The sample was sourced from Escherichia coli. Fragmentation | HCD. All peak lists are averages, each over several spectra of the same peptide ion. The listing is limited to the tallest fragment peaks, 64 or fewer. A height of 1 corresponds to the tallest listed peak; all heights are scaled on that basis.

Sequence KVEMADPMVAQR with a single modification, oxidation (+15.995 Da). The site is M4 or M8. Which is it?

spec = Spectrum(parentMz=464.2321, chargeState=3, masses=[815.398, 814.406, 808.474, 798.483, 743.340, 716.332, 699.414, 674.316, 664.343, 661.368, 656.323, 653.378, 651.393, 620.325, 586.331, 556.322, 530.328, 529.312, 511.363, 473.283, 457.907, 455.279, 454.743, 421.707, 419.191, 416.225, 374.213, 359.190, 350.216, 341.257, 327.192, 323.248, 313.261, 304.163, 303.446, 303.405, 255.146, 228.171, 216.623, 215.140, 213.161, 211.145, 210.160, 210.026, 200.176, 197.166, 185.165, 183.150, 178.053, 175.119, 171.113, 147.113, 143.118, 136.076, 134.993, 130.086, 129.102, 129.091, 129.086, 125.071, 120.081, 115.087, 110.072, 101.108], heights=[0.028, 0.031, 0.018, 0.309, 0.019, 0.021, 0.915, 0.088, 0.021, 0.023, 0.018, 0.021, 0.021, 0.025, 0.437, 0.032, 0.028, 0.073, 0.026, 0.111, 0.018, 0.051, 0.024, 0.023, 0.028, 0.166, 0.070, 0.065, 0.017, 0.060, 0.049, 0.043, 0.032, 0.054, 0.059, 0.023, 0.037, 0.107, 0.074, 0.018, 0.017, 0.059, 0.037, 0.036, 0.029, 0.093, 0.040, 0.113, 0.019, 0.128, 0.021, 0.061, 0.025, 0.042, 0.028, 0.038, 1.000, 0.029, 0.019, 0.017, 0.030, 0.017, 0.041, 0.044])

M8 is the site: KVEMADPM[+15.9949]VAQR. Agreement with y6++ at 359.190, y5+ at 620.325 and b6+ at 674.316 is found for M8 but not for M4.

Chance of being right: 99%
Assigned peaks: 175.119 (y1+) | 473.283 (y4+) | 228.171 (b2+) | 674.316 (b6+) | 374.213 (y3+) | 359.190 (y6++) | 211.145 (b2-NH3+) | 455.279 (y4-H2O+) | 327.192 (y6-CH4SO++) | 101.108 (a1+) | 210.160 (b2-H2O+) | 556.322 (y5-CH4SO+) | 200.176 (a2+) | 620.325 (y5+) | 653.378 (y6-CH4SO+)